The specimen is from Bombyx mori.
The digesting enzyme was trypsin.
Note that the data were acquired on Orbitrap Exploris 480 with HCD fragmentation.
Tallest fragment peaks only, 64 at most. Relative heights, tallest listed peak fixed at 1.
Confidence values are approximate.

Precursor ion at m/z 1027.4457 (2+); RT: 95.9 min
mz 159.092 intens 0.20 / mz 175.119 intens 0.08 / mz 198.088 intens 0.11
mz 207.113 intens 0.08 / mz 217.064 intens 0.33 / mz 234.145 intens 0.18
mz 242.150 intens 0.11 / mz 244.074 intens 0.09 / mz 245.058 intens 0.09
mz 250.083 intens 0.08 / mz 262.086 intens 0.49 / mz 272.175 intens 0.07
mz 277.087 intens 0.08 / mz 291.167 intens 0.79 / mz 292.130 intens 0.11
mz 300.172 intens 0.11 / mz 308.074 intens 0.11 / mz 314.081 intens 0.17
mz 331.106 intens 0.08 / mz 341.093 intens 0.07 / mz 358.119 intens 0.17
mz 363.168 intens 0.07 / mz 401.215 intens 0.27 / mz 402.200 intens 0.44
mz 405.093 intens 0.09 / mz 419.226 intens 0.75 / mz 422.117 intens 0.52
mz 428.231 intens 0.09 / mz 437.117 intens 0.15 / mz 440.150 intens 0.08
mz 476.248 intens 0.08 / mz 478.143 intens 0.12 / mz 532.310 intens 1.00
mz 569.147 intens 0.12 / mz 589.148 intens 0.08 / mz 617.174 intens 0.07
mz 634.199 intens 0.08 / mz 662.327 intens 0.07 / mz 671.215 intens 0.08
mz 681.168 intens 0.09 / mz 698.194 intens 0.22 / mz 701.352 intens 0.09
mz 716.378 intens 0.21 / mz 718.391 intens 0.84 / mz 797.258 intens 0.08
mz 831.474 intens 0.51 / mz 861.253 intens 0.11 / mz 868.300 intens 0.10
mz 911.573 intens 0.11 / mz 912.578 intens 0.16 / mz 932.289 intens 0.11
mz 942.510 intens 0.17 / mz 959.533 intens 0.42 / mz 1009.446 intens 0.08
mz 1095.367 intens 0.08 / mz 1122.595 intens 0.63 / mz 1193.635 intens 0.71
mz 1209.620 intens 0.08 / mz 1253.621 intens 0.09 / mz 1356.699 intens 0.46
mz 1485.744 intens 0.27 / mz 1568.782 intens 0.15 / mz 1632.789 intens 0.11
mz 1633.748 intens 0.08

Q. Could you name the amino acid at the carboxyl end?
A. That is lysine (K).

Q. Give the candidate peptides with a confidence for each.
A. M[+15.9949]NC[+57.0215]M[+15.9949]EYAYQLWLQGSK (very strong)

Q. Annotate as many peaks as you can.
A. 532.310 y5; 718.391 y6; 291.167 y3; 419.226 y4; 1193.635 y10; 1122.595 y9; 422.117 b3; 831.474 y7; 262.086 b2; 1356.699 y11; 402.200 y4-17; 959.533 y8; 401.215 y4-18; 1485.744 y12; 698.194 b5; 159.092 Imm-W; 234.145 y2; 942.510 y8-17; 358.119 b3-64; 437.117 internal-C[+57.0215]M[+15.9949]E; 1568.782 y13-64; 569.147 b4; 308.074 internal-C[+57.0215]M[+15.9949]; 861.253 b6; 242.150 internal-QL; 1632.789 y13; 932.289 b7; 300.172 internal-LW; 198.088 b2-64; 292.130 internal-YQ; 868.300 b7-64; 244.074 b2-18; 245.058 b2-17; 405.093 b3-17; 681.168 b5-17; 428.231 internal-QLW; 797.258 b6-64; 277.087 internal-M[+15.9949]E; 476.248 internal-AYQL; 1095.367 b8; 634.199 b5-64; 440.150 internal-M[+15.9949]EY; 272.175 internal-LW-28; 363.168 internal-AYQ

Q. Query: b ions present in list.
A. b2, b3, b4, b5, b6, b7 and b8.

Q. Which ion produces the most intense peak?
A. The signal at m/z 532.310 corresponds to y5, namely the last 5 residues (LQGSK), charge 1+.

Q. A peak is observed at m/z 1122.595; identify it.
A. mz=1122.595; ion=y9; description=the last 9 residues (YQLWLQGSK), charge 1+

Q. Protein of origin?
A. Low molecular mass lipoprotein 3 (LP3, Q00802), residues 72 to 87; number of other genes with the same peptide: 8.